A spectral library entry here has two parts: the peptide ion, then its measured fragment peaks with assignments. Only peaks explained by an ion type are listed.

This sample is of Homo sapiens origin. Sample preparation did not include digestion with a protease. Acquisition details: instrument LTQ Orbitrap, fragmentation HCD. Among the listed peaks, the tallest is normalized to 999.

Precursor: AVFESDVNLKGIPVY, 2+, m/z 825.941
{120.08, 999} imm. F
{136.07, 362} imm. Y
{143.12, 372} a2
{171.11, 385} b2
{182.08, 109} y1
{281.15, 120} y2
{318.18, 278} b3
{378.20, 767} y3
{447.22, 89} b4
{649.28, 134} b6
{676.40, 112} y6
{748.35, 107} b7
{862.39, 97} b8
{903.53, 88} y8
{975.47, 123} b9
{1075.57, 94} a10
{1085.55, 100} b10-H2O
{1103.57, 127} b10
{1104.57, 151} b10 13C
{1142.58, 131} b11-H2O
{1160.59, 390} b11
{1204.66, 124} y11
{1245.68, 165} a12
{1273.68, 425} b12
How sure: 99%

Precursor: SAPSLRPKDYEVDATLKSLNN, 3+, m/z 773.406
{131.08, 999} a2
{133.06, 358} y1
{136.08, 616} imm. Y
{159.08, 572} b2
{169.10, 141} AP internal
{173.13, 126} SL-CO internal
{185.09, 161} PS internal
{201.12, 174} SL internal
{215.14, 111} TL internal
{230.08, 212} y2-NH3
{242.19, 139} LK internal
{247.10, 370} y2
{293.11, 121} YE internal
{401.20, 123} DATL internal
{454.27, 254} PSLR internal
{479.26, 219} y9-H2O 2+
{558.29, 106} b10 2+
{575.31, 387} y5
{593.31, 927} y11-H2O 2+
{612.34, 275} b6
{622.82, 179} b11 2+
{672.35, 179} b12 2+
{688.40, 357} y6
{720.71, 559} y19 3+
{729.87, 234} b13 2+
{730.37, 248} b13 2+ 13C
{756.37, 107} b14-H2O 2+
{765.38, 221} b14 2+
{767.73, 172} parent-NH3 3+
{789.45, 528} y7
{806.90, 129} b15-H2O 2+
{815.90, 160} b15 2+
{816.41, 180} b15 2+ 13C
{843.45, 202} y8-NH3
{860.48, 462} y8
{872.44, 197} b16 2+
{952.52, 282} b9
{957.51, 416} y9-H2O
{958.48, 275} y9-NH3
{975.51, 642} y9
{1023.53, 130} y18-NH3 2+
{1027.54, 117} b19-H2O 2+
{1032.04, 148} y18 2+
{1071.56, 108} y19-H2O 2+
{1072.05, 255} y19-NH3 2+
{1074.57, 353} y10
{1080.57, 523} y19 2+
{1093.57, 124} b20 2+
{1185.62, 209} y11-H2O
{1244.62, 165} b11
How sure: 99%